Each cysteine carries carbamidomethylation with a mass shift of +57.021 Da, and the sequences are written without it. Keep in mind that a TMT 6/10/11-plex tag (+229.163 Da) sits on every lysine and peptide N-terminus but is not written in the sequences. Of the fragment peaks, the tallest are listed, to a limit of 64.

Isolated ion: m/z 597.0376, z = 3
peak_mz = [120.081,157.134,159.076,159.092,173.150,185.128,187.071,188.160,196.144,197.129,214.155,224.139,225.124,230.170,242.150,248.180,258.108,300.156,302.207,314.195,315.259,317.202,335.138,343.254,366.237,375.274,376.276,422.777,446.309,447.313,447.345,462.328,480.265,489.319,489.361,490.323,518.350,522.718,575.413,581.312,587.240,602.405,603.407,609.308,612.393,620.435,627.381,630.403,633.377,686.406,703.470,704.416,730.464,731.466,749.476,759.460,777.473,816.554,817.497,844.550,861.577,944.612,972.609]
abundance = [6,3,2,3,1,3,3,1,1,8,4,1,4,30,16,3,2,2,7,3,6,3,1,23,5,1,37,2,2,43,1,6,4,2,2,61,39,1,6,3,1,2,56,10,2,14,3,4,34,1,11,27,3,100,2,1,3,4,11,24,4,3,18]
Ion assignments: 120.081: F immonium | 157.134: int(LA-CO) | 159.076: int(AD-CO) | 185.128: int(LA) | 187.071: int(AD) | 214.155: int(LQ-CO) | 230.170: tag ion | 242.150: int(LQ) | 258.108: int(ADA) | 300.156: int(LAD) | 315.259: a1 | 343.254: b1 | 376.276: y1 | 447.313: y2 | 462.328: a2 | 490.323: b2 | 518.350: y3 | 575.413: a3 | 603.407: b3 | 633.377: y4 | 686.406: y5-H2O | 703.470: a4 | 704.416: y5 | 731.466: b4 | 816.554: a5 | 817.497: y6 | 844.550: b5 | 944.612: a6 | 972.609: b6
Candidate: LFLQLQLADAAK, confident, 99%
Theoretical neutral mass: 1788.0915 Da
Error: -0.3 ppm
Explained intensity: 84%
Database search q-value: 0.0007
Source protein: Thymidylate kinase (DTYMK, P23919)
Protein's organism: Homo sapiens
Precursor neutral mass: 1788.091 Da
Peptide ends: one end was not made by the enzyme

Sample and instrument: Source organism: Homo sapiens. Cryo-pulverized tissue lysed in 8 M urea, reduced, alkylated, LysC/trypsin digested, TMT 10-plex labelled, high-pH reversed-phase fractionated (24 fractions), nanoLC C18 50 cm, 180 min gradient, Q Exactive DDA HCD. Sample conditions: material: lung tissue; clinical group: never-smoker lung adenocarcinoma without EGFR or ALK alteration; extract: tryptic peptides, high-pH reversed-phase fraction, global proteome; fraction: 6. The proteins underwent trypsin digestion. Instrument used: Q Exactive. Fragmentation used: HCD.